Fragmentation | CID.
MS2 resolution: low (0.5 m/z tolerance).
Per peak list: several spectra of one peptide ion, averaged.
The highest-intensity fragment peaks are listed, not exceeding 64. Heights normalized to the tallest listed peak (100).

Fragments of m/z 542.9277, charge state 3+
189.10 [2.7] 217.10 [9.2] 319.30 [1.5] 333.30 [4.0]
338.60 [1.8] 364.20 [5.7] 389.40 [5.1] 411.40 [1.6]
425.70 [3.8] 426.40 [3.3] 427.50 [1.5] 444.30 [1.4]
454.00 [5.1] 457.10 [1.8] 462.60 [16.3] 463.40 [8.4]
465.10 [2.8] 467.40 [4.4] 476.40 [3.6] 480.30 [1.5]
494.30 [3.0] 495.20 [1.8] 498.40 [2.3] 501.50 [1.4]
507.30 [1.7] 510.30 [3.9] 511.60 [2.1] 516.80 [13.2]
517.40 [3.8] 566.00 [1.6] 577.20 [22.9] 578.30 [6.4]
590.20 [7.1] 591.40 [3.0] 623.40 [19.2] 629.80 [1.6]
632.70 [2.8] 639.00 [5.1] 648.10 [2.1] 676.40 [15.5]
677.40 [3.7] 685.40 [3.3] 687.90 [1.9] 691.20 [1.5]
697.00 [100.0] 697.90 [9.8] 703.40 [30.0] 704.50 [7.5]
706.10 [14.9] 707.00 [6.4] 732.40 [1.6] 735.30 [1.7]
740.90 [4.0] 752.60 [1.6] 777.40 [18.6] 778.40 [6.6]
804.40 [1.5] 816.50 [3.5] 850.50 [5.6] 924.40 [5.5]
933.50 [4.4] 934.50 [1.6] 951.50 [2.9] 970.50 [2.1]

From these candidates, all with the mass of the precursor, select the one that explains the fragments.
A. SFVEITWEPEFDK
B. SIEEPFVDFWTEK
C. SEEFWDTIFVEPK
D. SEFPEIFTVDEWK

D fits best. How many b and y ions does each candidate match? 3 for A, 4 for B, 3 for C and 16 for D.

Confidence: confident, 99%
Fragment ions: a2 at 189.10; b2 at 217.10; y2 at 333.30; b3 at 364.20; y6(2+) at 389.40; b7(2+) at 425.70; y7(2+) or y3 at 462.60; b8(2+) at 476.40; b9-18(2+) at 516.80; y4 at 577.20; y4 isotope at 578.30; b5 at 590.20; y10-18(2+) at 623.40; y5 at 676.40; y5 isotope at 677.40; b6-18 at 685.40; y11-18(2+) at 697.00; b6 at 703.40; b6 isotope at 704.50; y11(2+) at 706.10; b12(2+) at 740.90; y6 at 777.40; y6 isotope at 778.40; b7 at 850.50; y7 at 924.40; b8-18 at 933.50; b8-18 isotope at 934.50; b8 at 951.50